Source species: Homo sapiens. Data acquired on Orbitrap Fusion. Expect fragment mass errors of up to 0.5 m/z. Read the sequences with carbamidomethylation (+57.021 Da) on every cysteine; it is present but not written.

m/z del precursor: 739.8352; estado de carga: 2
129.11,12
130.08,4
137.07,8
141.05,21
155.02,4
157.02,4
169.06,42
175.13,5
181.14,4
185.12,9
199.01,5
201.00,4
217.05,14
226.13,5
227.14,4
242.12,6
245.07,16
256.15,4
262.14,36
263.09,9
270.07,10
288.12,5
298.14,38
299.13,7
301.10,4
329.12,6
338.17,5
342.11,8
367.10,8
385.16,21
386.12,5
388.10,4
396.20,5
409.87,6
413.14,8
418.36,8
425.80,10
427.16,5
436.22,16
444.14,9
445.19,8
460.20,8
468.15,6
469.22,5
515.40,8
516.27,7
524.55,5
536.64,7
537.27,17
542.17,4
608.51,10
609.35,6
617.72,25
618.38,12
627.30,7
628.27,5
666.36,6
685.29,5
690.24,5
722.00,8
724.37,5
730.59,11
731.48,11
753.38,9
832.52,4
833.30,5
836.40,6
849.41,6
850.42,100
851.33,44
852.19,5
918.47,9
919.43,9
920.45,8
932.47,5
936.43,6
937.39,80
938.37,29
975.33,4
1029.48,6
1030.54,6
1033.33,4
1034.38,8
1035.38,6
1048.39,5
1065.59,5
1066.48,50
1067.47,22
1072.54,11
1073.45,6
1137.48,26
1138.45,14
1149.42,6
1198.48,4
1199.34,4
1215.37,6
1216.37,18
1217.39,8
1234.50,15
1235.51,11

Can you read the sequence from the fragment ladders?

In neutral form, the 2+ precursor at m/z 739.8352 has a mass of 1477.656 Da.

y-ion series, C-terminus onward, starting at 19.018 (water plus a proton):
y? 185.12: +166.10 = unidentified residues
y? 436.22: +251.10 = a gap consistent with H + N
y? 537.27: +101.05 = T
y? 666.36: +129.09 = E
y? 753.38: +87.02 = S
y? 850.42: +97.04 = P
y? 937.39: +86.97 = S
y? 1066.48: +129.09 = E
y? 1137.48: +71.00 = A
y? 1234.50: +97.02 = P
What remains between the final y ion and the whole peptide (MH+)? 244.16 = a gap consistent with D + E, or F + P, or L/I + M, or M(+15.99) + P

b ions: N-terminus first, starting mass one proton (1.007):
b2 245.07: +244.06 = a gap consistent with D + E, or F + P, or L/I + M, or M(+15.99) + P
b3 342.11: +97.04 = P
b4 413.14: +71.03 = A
b5 542.17: +129.03 = E

Putting the steps together: [gap 244.06]PAESPSET[gap 251.10][gap 166.10]. This is not a full sequence.

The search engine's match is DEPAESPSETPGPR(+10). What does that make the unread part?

Gap 244.06 -> DE (244.070)
Gap 251.10 -> PGP (251.127)
Gap 166.10 -> R(+10) (166.109)
Whole peptide: calculated 1477.656 Da, measured 1477.656.

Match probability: 99%
Interpreted peaks:
  850.42 y8
  937.39 y9
  1066.48 y10
  851.33 y8 isotope
  938.37 y9 isotope
  1137.48 y11
  617.72 y12 2+
  1067.47 y10 isotope
  385.16 a4
  537.27 y5
  245.07 b2
  436.22 y4
  1234.50 y12
  217.05 a2
  1138.45 y11 isotope
  1235.51 y12 isotope
  425.80 y8 2+
  919.43 y9-H2O
  185.12 y1
  753.38 y7
  460.20 y9-H2O 2+
  342.11 b3
  413.14 b4
  666.36 y6
  1048.39 y10-H2O
  542.17 b5